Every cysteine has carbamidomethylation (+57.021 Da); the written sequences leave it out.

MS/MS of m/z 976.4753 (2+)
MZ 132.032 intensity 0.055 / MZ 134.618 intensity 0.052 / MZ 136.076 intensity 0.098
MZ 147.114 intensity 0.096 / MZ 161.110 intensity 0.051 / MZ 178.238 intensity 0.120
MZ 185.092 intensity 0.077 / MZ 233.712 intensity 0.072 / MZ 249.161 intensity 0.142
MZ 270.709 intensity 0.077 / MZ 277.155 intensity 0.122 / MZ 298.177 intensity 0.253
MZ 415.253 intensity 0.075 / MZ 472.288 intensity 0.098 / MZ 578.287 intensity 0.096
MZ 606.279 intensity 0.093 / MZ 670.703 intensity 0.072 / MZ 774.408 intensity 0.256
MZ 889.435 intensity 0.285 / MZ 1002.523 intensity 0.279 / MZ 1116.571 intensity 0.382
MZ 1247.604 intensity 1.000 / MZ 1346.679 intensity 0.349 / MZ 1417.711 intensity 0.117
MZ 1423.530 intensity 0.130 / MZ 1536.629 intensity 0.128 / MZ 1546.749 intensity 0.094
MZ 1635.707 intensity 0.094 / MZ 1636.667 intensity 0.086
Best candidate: YLEEAVMNLDTSNPVTR
Posterior probability: 99%
Alternative assignments: none
Error: +0.2 ppm | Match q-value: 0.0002 | Order not shown by the fragments: Y1-L2, T11-N13, P14-R17
Annotation:
MZ 132.032 intensity 0.055 id none / MZ 134.618 intensity 0.052 id none / MZ 136.076 intensity 0.098 id imm(Y)
MZ 147.114 intensity 0.096 id none / MZ 161.110 intensity 0.051 id none / MZ 178.238 intensity 0.120 id none
MZ 185.092 intensity 0.077 id none / MZ 233.712 intensity 0.072 id none / MZ 249.161 intensity 0.142 id a2
MZ 270.709 intensity 0.077 id none / MZ 277.155 intensity 0.122 id b2 / MZ 298.177 intensity 0.253 id internal PVT
MZ 415.253 intensity 0.075 id none / MZ 472.288 intensity 0.098 id y4 / MZ 578.287 intensity 0.096 id none
MZ 606.279 intensity 0.093 id b5 / MZ 670.703 intensity 0.072 id none / MZ 774.408 intensity 0.256 id y7
MZ 889.435 intensity 0.285 id y8 / MZ 1002.523 intensity 0.279 id y9 / MZ 1116.571 intensity 0.382 id y10
MZ 1247.604 intensity 1.000 id y11 / MZ 1346.679 intensity 0.349 id y12 / MZ 1417.711 intensity 0.117 id y13
MZ 1423.530 intensity 0.130 id none / MZ 1536.629 intensity 0.128 id none / MZ 1546.749 intensity 0.094 id y14
MZ 1635.707 intensity 0.094 id none / MZ 1636.667 intensity 0.086 id none

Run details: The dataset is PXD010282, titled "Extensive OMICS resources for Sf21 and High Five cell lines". The study covers Spodoptera frugiperda and Trichoplusia ni. Digested with trypsin. The peak lists were processed by MaxQuant, which moves fragments of known charge to their 1+ m/z.